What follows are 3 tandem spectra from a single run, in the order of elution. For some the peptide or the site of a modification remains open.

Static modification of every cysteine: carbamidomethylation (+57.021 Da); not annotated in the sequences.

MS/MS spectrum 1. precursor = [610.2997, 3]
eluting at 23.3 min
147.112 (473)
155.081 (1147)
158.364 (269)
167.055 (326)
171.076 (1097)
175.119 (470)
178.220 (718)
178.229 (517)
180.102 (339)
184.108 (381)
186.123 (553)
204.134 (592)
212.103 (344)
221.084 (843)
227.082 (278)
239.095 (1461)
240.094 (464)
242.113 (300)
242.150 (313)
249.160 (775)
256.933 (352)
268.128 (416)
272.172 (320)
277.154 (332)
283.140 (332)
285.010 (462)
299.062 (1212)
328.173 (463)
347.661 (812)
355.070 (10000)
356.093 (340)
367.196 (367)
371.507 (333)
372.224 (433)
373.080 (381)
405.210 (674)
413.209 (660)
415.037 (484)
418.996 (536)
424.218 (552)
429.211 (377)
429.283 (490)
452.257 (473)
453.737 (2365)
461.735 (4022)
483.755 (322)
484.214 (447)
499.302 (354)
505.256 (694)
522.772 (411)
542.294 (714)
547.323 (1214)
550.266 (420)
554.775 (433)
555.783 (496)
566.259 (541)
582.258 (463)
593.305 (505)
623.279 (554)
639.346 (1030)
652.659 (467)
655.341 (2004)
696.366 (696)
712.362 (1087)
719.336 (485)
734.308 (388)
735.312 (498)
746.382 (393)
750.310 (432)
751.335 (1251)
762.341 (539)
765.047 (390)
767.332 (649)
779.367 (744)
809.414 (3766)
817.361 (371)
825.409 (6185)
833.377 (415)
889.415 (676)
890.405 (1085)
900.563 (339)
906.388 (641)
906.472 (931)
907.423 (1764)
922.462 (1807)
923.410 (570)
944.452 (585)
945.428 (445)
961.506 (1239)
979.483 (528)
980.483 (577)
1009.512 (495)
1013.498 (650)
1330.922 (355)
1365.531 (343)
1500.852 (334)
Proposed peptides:
1. VGPP(ox)GPSGNAGPP(ox)GP(ox)P(ox)GPAGK - 0.60
Fragment ions: y1 147.112 | y2-H2O 186.123 | y2 204.134 | internal GPS 242.113 | internal GPP(ox) 268.128 | internal GPAG 283.140 | y7++ 328.173 | b4 367.196 | y4 372.224 | y9++ 413.209 | b5 424.218 | y10++ 461.735 | internal PSGNAG 484.214 | y6 542.294 | y7 655.341 | y8 712.362 | b9-NH3 762.341 | b9 779.367 | y9 825.409 | b10-NH3 833.377 | b11-H2O 889.415 | b11-NH3 890.405 | b11 907.423 | y10 922.462 | y11 979.483 | y11 isotope 980.483

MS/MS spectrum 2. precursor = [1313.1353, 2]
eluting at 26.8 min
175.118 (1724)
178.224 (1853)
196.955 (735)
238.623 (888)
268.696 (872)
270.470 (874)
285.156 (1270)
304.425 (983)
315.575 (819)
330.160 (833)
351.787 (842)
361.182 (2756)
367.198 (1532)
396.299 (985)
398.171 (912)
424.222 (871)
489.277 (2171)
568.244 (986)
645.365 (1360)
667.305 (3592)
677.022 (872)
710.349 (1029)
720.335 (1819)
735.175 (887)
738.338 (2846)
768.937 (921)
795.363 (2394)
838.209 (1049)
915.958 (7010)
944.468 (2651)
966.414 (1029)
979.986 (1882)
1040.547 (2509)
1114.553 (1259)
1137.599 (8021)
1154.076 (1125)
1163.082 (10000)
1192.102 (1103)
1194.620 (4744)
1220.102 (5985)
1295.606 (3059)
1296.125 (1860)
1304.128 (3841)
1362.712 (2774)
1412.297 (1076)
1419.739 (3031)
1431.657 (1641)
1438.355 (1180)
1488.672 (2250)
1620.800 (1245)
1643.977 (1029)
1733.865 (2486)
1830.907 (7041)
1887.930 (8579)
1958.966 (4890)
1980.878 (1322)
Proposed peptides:
1. GEGGPP(ox)GVAGPP(ox)GGSGPAGPP(ox)GPQGVKGER - 0.65
Fragment ions: y1 175.118 | internal QGV 285.156 | y3 361.182 | internal PP(ox)GV 367.198 | b5 398.171 | y4 489.277 | y6 645.365 | b8 667.305 | a9 710.349 | b9-H2O 720.335 | b9 738.338 | b10 795.363 | y20++ 915.958 | y21++ 944.468 | y22++ 979.986 | y10 1040.547 | y25++ 1114.553 | y11 1137.599 | y26-H2O++ 1154.076 | y26++ 1163.082 | y12 1194.620 | y28++ 1220.102 | p-H2O++ 1304.128 | y14 1362.712 | y15 1419.739 | b18 1431.657 | b19 1488.672 | y18 1620.800 | y19 1733.865 | y20 1830.907 | y21 1887.930 | y22 1958.966

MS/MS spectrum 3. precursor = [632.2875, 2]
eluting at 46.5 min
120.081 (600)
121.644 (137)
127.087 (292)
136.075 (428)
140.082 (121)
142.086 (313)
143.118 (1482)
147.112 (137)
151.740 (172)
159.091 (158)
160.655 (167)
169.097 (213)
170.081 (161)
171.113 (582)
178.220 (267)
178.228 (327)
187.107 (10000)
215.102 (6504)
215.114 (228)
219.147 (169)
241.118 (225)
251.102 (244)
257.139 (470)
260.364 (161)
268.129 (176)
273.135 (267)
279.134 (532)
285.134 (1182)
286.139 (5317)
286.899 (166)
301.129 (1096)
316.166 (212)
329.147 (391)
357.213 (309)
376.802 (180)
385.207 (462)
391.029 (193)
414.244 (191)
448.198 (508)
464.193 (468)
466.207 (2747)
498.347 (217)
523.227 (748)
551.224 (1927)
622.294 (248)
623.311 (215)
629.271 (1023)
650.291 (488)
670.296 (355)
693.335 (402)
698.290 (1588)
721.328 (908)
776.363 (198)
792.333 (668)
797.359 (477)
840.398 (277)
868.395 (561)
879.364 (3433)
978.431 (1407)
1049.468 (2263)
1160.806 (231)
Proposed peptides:
1. DVAVSYYHFY - 0.99
Chemical formula: C62H78N12O17
Fragment ions: Imm-F 120.081 | Imm-Y 136.075 | internal VA-CO 143.118 | internal VA 171.113 | a2 187.107 | b2 215.102 | internal SY 251.102 | internal HF-CO 257.139 | b3-H2O 268.129 | internal YH-CO 273.135 | internal HF 285.134 | b3 286.139 | internal YH 301.129 | y2 329.147 | a4 357.213 | b4 385.207 | y3-H2O 448.198 | internal YYH 464.193 | y3 466.207 | internal SYYH 551.224 | y4 629.271 | y5 792.333 | y6 879.364 | y7 978.431 | y8 1049.468

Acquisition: Sample origin: Homo sapiens. Proteolysis was carried out with trypsin. Instrument used: Orbitrap Fusion Lumos. Fragmentation used: HCD.